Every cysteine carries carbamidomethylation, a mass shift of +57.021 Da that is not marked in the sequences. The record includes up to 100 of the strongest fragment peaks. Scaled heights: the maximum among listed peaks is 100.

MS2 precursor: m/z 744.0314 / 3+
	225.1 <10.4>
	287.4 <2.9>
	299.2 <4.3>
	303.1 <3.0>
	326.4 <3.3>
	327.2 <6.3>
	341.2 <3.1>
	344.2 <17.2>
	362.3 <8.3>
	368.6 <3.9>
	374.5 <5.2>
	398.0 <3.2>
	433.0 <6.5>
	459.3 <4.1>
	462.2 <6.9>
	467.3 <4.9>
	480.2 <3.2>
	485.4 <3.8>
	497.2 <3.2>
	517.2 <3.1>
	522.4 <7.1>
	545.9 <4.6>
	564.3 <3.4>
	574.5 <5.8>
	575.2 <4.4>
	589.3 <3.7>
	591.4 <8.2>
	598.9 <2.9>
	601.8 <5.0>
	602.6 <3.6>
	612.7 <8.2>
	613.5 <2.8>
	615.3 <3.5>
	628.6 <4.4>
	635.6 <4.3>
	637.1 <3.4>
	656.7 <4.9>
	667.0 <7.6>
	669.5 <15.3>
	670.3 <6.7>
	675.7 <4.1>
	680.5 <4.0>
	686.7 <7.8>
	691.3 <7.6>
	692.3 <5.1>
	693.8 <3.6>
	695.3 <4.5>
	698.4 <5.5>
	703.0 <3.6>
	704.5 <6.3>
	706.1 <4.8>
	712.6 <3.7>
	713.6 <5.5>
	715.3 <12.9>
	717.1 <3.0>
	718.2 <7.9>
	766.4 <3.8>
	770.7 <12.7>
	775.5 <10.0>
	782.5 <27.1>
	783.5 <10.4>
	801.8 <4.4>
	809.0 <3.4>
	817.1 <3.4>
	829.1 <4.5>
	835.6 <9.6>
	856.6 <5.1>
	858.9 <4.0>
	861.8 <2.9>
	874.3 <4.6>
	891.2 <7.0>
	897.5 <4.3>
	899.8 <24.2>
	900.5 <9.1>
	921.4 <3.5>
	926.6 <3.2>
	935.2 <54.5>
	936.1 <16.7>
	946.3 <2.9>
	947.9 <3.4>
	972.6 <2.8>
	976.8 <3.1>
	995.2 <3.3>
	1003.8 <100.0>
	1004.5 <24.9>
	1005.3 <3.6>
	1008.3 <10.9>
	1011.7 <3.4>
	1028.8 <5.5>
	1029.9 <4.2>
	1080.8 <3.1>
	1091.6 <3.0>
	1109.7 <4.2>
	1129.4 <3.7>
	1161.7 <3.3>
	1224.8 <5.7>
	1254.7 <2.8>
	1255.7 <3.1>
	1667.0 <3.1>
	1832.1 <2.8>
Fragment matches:
| m/z | ion |
|---|---|
| 522.4 | y4 |
| 782.5 | y6 |
| 1254.7 | y10 |
| 706.1 | y11²⁺ |
| 770.7 | y12²⁺ |
| 899.8 | y14²⁺ |
| 935.2 | y15²⁺ |
| 1003.8 | y16²⁺ |
| 669.5 | y16³⁺ |
| 715.3 | y17³⁺ |
| 225.1 | b2 |
| 362.3 | b3 |
| 691.3 | b6 |
| 344.2 | b3-H2O |
| 783.5 | y6+i |
Interpretation: SHHAEEERPEFVPYPHLR
ID confidence: 99%
Formula: C100H144N30O29
Theoretical neutral mass: 2229.0715 Da
Mass error: +0.4 ppm
From protein: Cytochrome c oxidase subunit (COX6A1, A0A4X1T7E7)
Observed mass: 2229.072 Da
Order taken from the database: P9-V12, P13-Y14, P15-R18

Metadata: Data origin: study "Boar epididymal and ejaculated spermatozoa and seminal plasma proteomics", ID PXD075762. Biological source: Sus scrofa domesticus. Sample details: strain: Pietrain; material: epididymal spermatozoa; health: mature fertile; fraction: gel band 18; extract: SDS extraction, SDS-PAGE in-gel tryptic digest. The digesting enzyme was trypsin. MS instrument: LTQ Orbitrap Velos | fragmentation: CID. Fragments were measured at unit resolution, so match them within 0.5 m/z.